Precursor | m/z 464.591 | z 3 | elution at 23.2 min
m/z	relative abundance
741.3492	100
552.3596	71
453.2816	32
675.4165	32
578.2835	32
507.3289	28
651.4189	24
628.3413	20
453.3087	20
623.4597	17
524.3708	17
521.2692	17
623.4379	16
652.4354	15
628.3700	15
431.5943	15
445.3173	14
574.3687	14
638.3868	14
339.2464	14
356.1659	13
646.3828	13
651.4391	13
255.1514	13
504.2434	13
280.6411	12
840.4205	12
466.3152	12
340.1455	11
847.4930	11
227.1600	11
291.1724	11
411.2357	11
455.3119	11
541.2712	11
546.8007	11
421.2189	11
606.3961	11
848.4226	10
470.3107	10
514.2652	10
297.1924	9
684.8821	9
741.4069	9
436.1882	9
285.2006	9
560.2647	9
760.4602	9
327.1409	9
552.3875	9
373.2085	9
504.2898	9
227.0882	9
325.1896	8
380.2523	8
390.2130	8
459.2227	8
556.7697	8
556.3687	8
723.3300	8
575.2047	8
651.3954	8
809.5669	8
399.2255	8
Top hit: K[Carbamidomethyl]GPLVVYGTEGSK, 0.25; else [Carbamidomethyl]-KGPLVVYGTEGSK, 0.10
Neutral mass: 1390.751 Da
Assigned peaks under the best match:
  280.6411 y(6)-18^2+
  291.1724 y(3)
  399.2255 b(7)-17^2+
  453.2816 b(4)
  504.2434 y(5)-17
  521.2692 y(5)
  552.3596 b(5)
  560.2647 y(6)-18
  578.2835 y(6)
  651.4189 b(6)
  723.3300 y(7)-18
  741.3492 y(7)
  840.4205 y(8)

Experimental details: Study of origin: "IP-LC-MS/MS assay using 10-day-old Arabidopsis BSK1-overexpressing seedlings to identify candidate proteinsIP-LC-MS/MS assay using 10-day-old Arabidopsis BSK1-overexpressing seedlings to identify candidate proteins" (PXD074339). Sample source (organism): Arabidopsis thaliana. The sample: material: seedlings; time: 10 days; extract: anti-GFP immunoprecipitation. Digestion of the proteins employed trypsin. Spectra were recorded on timsTOF Pro using CID fragmentation.